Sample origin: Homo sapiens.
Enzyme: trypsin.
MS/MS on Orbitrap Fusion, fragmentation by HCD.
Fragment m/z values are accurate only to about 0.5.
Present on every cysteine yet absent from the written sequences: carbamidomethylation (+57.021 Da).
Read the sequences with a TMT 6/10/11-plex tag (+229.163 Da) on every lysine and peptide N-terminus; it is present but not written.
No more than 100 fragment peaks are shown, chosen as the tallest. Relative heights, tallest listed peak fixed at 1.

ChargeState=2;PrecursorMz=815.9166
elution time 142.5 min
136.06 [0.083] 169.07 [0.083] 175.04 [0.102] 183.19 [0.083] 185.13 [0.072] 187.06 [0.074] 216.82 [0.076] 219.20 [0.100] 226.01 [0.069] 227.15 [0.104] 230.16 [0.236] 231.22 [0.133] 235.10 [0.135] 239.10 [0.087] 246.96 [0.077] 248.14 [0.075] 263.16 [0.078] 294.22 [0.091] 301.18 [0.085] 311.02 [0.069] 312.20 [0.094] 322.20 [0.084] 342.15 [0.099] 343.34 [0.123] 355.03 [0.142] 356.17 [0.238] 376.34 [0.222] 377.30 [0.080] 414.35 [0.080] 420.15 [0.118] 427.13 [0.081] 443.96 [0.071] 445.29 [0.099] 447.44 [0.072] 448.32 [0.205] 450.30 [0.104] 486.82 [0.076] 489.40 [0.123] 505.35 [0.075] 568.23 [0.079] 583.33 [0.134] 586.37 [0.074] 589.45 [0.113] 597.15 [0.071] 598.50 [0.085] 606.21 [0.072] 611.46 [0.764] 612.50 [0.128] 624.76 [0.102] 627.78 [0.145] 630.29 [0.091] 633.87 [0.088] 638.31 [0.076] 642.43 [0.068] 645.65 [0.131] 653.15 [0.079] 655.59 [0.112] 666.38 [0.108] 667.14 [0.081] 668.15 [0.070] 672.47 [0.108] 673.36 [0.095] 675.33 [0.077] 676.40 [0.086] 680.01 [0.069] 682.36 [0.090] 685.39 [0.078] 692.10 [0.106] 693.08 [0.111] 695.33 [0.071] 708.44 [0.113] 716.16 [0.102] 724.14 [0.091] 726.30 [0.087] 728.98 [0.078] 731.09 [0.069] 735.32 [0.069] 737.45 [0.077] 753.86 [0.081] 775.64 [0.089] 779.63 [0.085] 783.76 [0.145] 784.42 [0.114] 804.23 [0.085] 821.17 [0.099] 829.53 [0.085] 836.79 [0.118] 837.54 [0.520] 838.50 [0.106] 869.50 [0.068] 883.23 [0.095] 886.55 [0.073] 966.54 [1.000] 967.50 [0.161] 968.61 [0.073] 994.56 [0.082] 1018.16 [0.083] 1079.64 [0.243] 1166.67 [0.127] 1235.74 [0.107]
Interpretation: AFYPEEISSM[+15.9949]VL (firm)
Mods: oxidation on M10 | Molecular formula: C72[13C]4H116N13[15N]O23S | Theoretical neutral mass: 1629.8163 Da | Precursor mass error: +1.4 ppm | Matched intensity: 33% | Bond coverage: 9 of 11 | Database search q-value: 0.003 | Neutral mass: 1629.819 Da | Order not fixed by the main ion series: S9-M10, V11-L12
Fragment assignments: [(136.06, "imm(Y)"), (231.22, "y2"), (301.18, "b1"), (448.32, "b2"), (583.33, "a3"), (611.46, "b3"), (612.50, "b3+i"), (708.44, "b4"), (837.54, "b5"), (838.50, "b5+i"), (966.54, "b6"), (967.50, "b6+i"), (1079.64, "b7"), (1166.67, "b8"), (1235.74, "b9-H2O")]